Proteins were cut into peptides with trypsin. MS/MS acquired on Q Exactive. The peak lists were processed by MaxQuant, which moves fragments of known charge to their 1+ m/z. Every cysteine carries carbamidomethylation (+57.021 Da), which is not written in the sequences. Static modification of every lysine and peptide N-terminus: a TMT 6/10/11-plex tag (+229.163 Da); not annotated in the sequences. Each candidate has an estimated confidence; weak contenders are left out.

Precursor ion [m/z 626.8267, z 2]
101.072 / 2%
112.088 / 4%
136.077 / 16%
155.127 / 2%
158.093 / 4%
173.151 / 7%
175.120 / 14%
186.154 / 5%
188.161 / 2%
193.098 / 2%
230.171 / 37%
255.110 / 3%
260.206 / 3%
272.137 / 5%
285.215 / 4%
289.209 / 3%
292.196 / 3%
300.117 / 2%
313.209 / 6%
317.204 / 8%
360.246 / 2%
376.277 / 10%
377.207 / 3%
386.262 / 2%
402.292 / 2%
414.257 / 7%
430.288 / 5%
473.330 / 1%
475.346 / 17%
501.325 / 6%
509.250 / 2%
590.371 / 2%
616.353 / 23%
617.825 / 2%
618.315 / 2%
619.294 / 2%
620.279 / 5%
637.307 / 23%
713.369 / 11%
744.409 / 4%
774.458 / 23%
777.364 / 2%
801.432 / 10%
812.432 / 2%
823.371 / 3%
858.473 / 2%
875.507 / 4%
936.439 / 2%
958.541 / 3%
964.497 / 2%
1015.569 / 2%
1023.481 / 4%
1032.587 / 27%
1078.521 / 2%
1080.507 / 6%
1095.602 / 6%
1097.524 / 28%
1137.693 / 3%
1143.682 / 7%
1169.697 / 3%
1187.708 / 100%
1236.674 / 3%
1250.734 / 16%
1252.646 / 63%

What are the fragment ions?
{"y1 +R": 175.120, "y4 +GYN": 509.250, "y5 +Q": 637.307, "y7 +AD": 823.371, "b1 +S": 317.204, "b2 +L": 430.288, "b3 +A": 501.325, "b4 +D": 616.353, "b5 +Q": 744.409, "b6 +G": 801.432, "b7 +Y": 964.497, "y1-NH3": 158.093, "y2-NH3": 272.137, "y5-NH3": 620.279, "a1": 289.209, "a2": 402.292, "a3": 473.330, "prec-H2O++": 617.825, "prec-NH3++": 618.315, "prec": 1252.646, "imm(Q)": 101.072, "imm(R-NH3)": 112.088, "imm(Y)": 136.077, "intact tag": 230.171}

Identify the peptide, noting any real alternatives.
{"SLADQGYNR": "very high"}

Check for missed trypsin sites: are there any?
Count: 0.

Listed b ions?
b1, b2, b3, b4, b5, b6 and b7.